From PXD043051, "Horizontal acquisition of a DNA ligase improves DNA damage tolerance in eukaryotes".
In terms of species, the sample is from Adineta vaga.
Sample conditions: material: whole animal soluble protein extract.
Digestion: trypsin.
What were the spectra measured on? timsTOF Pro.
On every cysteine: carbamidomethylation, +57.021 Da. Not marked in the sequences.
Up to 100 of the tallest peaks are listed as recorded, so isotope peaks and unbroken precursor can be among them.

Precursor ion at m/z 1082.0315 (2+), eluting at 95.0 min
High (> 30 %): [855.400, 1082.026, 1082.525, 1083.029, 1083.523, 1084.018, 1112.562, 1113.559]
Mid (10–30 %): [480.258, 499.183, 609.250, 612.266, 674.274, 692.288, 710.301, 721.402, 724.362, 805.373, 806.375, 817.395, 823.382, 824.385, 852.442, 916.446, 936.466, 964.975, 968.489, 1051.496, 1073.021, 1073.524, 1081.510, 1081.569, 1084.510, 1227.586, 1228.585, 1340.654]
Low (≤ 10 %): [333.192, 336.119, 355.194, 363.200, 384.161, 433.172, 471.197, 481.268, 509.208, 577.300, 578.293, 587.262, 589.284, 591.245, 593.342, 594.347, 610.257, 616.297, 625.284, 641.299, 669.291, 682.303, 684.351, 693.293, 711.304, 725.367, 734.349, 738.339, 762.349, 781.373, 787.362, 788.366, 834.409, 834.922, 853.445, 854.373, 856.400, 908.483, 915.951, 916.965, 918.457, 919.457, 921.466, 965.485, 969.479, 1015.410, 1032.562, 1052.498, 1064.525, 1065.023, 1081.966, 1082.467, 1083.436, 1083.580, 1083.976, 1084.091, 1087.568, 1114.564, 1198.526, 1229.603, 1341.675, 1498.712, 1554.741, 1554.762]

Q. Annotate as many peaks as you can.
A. y2+ = 333.19; b4-H2O+ = 433.17; y3+ = 480.26; b6-H2O+ = 591.25; y4+ = 593.34; y4+ iso1 = 594.35; b6+ = 609.25; b6+ iso1 = 610.26; a7+ = 682.30; b7-H2O+ = 692.29; b7-H2O+ iso1 = 693.29; b7+ = 710.30; b7+ iso1 = 711.30; y5+ = 721.40; b8-H2O+ = 805.37; b8-H2O+ iso1 = 806.38; b8+ = 823.38; b8+ iso1 = 824.39; y6+ = 852.44; y6+ iso1 = 853.45; b9-H2O+ = 918.46; y15++ = 921.47; b9+ = 936.47; y16++ = 964.98; y16++ iso1 = 965.49; b10+ = 1051.50; b10+ iso1 = 1052.50; p-H2O++ = 1073.02; p-H2O++ iso1 = 1073.52; p++ = 1082.03; p++ iso1 = 1082.53; p++ iso2 = 1083.03; p++ iso3 = 1083.52; y8+ = 1112.56; y8+ iso1 = 1113.56; y8+ iso2 = 1114.56; y9+ = 1227.59; y9+ iso1 = 1228.59; y10+ = 1340.65

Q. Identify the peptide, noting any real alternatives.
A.
  YASEGTTLLDPYMQIFWK, probability 99%